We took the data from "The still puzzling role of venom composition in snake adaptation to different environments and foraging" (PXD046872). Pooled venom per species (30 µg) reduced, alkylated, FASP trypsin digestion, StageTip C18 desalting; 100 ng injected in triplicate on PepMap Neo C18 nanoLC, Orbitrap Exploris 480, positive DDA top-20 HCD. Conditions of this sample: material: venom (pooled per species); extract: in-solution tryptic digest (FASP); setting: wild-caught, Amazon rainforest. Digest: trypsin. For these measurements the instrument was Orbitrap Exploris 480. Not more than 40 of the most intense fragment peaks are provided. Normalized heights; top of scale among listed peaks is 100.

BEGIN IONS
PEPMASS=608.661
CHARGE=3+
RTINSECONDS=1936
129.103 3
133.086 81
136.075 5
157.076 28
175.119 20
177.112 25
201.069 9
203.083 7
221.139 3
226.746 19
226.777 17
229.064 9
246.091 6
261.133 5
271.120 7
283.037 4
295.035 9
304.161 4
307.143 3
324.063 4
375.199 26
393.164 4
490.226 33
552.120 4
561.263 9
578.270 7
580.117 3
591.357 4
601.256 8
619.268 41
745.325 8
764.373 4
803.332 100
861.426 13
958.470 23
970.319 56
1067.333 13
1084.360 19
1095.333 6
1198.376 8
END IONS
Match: IAPLSLPSSPPSVGSVC[Carbamidomethyl]R 85%
Chemical formula: C79H134N22O25S
Intensity explained: 10%
Bond coverage: 5 of 17
Neutral mass: 1822.961 Da
Cleavage: one end was not made by the enzyme
Interpreted peaks:
ion	m/z
y1	175.119
y5	578.270
y7	764.373
y8	861.426
y9	958.470